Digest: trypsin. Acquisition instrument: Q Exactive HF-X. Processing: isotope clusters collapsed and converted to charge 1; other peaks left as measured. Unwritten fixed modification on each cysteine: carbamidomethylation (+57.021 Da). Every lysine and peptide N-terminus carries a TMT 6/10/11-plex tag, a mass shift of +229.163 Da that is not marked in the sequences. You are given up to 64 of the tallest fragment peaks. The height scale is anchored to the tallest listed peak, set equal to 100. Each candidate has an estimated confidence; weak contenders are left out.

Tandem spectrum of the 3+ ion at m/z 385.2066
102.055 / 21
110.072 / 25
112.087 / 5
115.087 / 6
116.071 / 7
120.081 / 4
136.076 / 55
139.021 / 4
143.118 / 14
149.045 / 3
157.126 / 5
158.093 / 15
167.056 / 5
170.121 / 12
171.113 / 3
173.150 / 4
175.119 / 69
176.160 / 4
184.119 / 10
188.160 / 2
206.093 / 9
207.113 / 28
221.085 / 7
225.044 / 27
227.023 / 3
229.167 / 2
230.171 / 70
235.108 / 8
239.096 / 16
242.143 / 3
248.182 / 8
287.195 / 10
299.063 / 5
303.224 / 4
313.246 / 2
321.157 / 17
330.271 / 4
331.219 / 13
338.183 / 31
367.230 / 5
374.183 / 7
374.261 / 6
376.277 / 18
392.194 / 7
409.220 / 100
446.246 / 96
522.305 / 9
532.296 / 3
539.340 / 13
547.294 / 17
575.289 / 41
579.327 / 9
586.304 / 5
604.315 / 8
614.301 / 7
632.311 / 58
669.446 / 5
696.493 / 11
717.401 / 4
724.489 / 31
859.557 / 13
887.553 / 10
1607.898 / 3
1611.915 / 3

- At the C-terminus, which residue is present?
  That is arginine (R).

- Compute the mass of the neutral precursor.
  1152.598 Da, obtained as 3 × (m/z − 1.00728).

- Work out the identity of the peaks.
  y1+ = 175.119; y2+ = 338.183; y3+ = 409.220; y4+ = 522.305; y5+ = 579.327; b1+ = 331.219; b2+ = 446.246; b3+ = 575.289; b4+ = 632.311; y1-NH3+ = 158.093; y2-NH3+ = 321.157; y3-NH3+ = 392.194; b4-H2O+ = 614.301; a1+ = 303.224; a3+ = 547.294; a4+ = 604.315; internal GI-CO = 143.118; internal GI = 171.113; internal AY-CO = 207.113; internal AY = 235.108; imm. E = 102.055; imm. R-NH3 = 112.087; imm. Y = 136.076; intact tag = 230.171

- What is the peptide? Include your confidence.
  TDEGIAYR, 0.99

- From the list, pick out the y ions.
  y1, y2, y3, y4 and y5.

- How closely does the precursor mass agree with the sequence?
  The error is +0.2 ppm, given a calculated m/z of 385.2065.

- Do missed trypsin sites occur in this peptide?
  Zero.

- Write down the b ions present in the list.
  b1, b2, b3 and b4.